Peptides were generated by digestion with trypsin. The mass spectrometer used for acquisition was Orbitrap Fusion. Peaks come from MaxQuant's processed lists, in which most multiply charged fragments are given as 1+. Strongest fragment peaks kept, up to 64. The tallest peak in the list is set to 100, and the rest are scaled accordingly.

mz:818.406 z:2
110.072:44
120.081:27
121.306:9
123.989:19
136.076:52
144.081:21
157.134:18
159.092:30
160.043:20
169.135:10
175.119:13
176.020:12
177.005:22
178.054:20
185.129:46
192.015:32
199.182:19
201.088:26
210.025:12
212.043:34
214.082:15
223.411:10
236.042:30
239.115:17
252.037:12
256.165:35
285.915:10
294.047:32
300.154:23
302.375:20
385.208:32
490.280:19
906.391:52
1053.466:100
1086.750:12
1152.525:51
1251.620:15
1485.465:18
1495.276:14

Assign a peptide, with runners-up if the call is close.
ALAEVVFGDEDAMIR
Est. probability: 99%

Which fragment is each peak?
y1 +R at 175.12 | y4 +AMI at 490.28 | y8 at 906.39 | y9 +F at 1053.47 | y10 +V at 1152.53 | y11 +V at 1251.62 | b2 +AL at 185.13 | b3 +A at 256.17 | b4 +E at 385.21 | a2 at 157.13 | AE internal at 201.09 | AEV internal at 300.15 | Imm-F at 120.08

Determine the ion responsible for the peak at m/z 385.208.
The signal at m/z 385.208 is annotated b4: the first 4 residues (ALAE), charge 1+.

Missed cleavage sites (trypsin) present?
Count: 0.

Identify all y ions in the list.
y1, y4, y8, y9, y10 and y11.

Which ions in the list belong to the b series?
b2, b3 and b4.